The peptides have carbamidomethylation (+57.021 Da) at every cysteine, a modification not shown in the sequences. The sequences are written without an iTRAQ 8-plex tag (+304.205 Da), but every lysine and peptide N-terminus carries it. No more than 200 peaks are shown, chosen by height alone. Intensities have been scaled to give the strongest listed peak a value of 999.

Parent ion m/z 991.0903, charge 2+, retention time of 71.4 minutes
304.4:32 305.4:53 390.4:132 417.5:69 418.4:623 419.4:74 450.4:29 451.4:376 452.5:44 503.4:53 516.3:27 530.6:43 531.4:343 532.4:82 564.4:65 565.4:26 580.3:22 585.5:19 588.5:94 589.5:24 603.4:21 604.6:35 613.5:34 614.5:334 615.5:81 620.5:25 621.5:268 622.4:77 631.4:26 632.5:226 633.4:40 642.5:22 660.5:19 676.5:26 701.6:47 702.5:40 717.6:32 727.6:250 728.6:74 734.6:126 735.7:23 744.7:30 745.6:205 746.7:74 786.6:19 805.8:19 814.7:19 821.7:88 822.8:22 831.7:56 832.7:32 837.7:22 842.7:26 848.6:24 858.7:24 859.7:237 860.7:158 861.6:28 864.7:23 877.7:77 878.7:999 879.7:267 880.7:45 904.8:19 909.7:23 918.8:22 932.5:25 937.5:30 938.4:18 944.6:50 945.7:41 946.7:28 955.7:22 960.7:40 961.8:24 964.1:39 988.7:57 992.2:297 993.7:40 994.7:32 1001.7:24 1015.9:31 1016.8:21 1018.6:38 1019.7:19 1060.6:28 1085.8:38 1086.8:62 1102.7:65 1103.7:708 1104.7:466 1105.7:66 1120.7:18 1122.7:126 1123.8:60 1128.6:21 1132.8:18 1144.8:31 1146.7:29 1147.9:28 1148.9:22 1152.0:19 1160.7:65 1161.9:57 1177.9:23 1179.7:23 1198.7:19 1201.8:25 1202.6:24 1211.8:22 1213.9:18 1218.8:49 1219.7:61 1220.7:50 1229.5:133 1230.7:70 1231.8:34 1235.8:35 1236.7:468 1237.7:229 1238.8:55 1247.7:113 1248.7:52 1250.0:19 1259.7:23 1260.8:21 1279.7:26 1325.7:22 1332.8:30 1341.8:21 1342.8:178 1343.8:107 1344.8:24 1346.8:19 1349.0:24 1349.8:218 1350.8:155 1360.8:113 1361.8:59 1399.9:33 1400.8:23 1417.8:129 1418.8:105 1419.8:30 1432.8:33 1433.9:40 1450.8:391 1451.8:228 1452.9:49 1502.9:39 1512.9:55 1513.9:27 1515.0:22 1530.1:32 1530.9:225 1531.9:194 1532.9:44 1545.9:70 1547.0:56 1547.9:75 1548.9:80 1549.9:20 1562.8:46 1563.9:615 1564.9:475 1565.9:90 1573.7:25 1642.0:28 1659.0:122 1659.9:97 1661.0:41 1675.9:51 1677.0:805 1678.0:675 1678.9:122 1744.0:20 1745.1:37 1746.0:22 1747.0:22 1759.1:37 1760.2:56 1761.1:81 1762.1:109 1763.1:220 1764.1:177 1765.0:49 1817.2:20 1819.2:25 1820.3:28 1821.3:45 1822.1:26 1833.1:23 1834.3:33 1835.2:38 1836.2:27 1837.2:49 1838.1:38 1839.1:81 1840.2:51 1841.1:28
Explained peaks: 390.4 = a1+, 418.4 = b1+, 419.4 = b1+ isotope, 451.4 = y1+, 452.5 = y1+ isotope, 503.4 = a2+, 531.4 = b2+, 532.4 = b2+ isotope, 564.4 = y2+, 565.4 = y2+ isotope, 603.4 = y3-H2O+, 614.5 = b3-H2O+, 615.5 = b3-H2O+ isotope, 621.5 = y3+, 622.4 = y3+ isotope, 632.5 = b3+, 633.4 = b3+ isotope, 727.6 = b4-H2O+, 728.6 = b4-H2O+ isotope, 734.6 = y4+, 735.7 = y4+ isotope, 745.6 = b4+, 746.7 = b4+ isotope, 821.7 = y5+, 822.8 = y5+ isotope, 831.7 = a5+, 842.7 = b5-NH3+, 859.7 = b5+, 860.7 = b5+ isotope, 878.7 = y6+, 879.7 = y6+ isotope, 988.7 = b6+, 993.7 = y7+, 1103.7 = b7+, 1104.7 = b7+ isotope, 1122.7 = y8+, 1123.8 = y8+ isotope, 1160.7 = b8+, 1161.9 = b8+ isotope, 1218.8 = y9-H2O+, 1236.7 = y9+, 1237.7 = y9+ isotope, 1247.7 = b9+, 1248.7 = b9+ isotope, 1342.8 = b10-H2O+, 1349.8 = y10+, 1350.8 = y10+ isotope, 1360.8 = b10+, 1361.8 = b10+ isotope, 1399.9 = b11-H2O+, 1417.8 = b11+, 1418.8 = b11+ isotope, 1432.8 = y11-H2O+, 1433.9 = y11-NH3+, 1450.8 = y11+, 1451.8 = y11+ isotope, 1512.9 = b12-H2O+, 1530.9 = b12+, 1531.9 = b12+ isotope, 1545.9 = y12-H2O+, 1563.9 = y12+, 1564.9 = y12+ isotope
Candidates: {"ILTINEDGSLGLK": "99%"}
Molecular formula: C74[13C]14H153N21[15N]2O27
Precursor error: -2.8 ppm
Share of listed intensity explained: 61%
Bond coverage: 12 of 12

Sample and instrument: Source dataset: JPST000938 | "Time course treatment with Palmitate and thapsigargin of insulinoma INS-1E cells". The biological material was derived from Rattus rattus. Sample details: material: INS-1E insulinoma cells; strain: INS-1E. Digestion: trypsin. The spectra come from LTQ Orbitrap Velos, and fragmentation was by CID. Expect fragment mass errors of up to 0.5 m/z.